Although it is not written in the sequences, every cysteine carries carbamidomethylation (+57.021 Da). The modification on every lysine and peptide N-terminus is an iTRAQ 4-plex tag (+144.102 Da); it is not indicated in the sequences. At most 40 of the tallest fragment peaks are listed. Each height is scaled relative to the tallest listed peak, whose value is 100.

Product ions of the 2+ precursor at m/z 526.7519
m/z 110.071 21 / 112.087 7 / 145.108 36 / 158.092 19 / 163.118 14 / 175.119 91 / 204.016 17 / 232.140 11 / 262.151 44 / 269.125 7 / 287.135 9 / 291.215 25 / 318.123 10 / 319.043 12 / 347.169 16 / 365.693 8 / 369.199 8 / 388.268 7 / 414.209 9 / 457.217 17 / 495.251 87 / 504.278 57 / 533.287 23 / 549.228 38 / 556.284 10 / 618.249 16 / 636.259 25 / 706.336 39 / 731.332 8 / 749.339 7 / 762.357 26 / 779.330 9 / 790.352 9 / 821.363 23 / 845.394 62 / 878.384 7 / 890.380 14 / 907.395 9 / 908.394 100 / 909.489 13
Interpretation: SDSDSLER
Posterior probability: 99%
Modified residues: only the fixed ones
Chemical formula: C38[13C]3H69N12[15N]O19
Calculated mass: 1051.4904 Da
Mass error: -1.1 ppm
Explained intensity: 42%
Cleavages seen: 6 of 7
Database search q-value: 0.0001
Neutral mass: 1051.489 Da
Fragment assignments: 175.12 = y1 | 504.28 = y4 | 706.34 = y6 | 821.36 = y7 | 232.14 = b1 | 347.17 = b2 | 549.23 = b4 | 636.26 = b5 | 749.34 = b6 | 878.38 = b7 | 158.09 = y1-NH3 | 287.14 = y2-NH3 | 618.25 = b5-H2O | 731.33 = b6-H2O | 112.09 = imm(R-NH3) | 145.11 = cleaved tag

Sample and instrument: The sample originates from Mus musculus. Digestion enzyme: trypsin. The mass spectrometer used for acquisition was Q Exactive.